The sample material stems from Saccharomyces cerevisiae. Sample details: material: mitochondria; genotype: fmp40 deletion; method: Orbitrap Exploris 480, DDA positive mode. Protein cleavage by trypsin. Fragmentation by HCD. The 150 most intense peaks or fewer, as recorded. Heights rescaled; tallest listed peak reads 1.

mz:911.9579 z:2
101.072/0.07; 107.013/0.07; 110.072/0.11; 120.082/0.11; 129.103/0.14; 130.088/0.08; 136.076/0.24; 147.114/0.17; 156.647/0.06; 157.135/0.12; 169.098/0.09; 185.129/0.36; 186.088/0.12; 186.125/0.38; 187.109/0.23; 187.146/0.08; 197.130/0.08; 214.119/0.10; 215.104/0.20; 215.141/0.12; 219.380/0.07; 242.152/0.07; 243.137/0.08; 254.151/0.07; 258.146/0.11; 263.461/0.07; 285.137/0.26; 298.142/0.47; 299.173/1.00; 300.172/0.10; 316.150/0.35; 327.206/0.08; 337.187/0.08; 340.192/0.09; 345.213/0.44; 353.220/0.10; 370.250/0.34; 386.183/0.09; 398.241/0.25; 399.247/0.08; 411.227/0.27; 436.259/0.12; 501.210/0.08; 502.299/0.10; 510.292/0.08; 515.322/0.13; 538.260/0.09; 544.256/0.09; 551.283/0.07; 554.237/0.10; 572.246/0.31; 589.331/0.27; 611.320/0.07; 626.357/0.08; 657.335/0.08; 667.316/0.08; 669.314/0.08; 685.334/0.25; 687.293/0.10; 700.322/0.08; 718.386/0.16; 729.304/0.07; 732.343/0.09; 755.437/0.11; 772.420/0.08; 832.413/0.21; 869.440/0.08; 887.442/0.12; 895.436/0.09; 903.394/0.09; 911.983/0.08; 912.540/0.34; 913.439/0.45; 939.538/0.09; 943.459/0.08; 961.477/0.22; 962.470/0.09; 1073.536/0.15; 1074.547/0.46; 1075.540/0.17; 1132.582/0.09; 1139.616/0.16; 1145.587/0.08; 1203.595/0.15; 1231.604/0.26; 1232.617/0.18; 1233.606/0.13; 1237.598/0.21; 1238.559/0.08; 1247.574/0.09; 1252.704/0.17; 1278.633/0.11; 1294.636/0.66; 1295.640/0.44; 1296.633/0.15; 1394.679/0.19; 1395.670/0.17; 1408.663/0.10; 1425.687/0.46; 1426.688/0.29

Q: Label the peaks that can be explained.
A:
ion	m/z
immonium Q	101.072
y1-H2O	129.103
y1-NH3	130.088
immonium Y	136.076
y1	147.114
a2	157.135
b2	185.129
y2-NH3	258.146
b3	299.173
y3-H2O	370.250
b4	398.241
b4 isotope	399.247
y4	502.299
y5	589.331
y6	718.386
b7-NH3	732.343
y7	832.413
y8-H2O	943.459
y8	961.477
y9	1074.547
y10	1237.598
y11	1294.636
y11 isotope	1295.640
y11 2nd isotope	1296.633
y12-NH3	1408.663
y12	1425.687
y12 isotope	1426.688

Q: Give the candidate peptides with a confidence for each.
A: LANVMGYLENESNLQK (99%)

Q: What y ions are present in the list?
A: y1, y4, y5, y6, y7, y8, y9, y10, y11 and y12.

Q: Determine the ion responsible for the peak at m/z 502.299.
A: The ion observed at m/z 502.299 is y4. It represents the last 4 residues (NLQK), charge 1+.

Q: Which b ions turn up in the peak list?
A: b2, b3 and b4.

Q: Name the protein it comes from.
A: Dynamin-like GTPase MGM1, mitochondrial (MGM1, P32266), residues 725 to 740.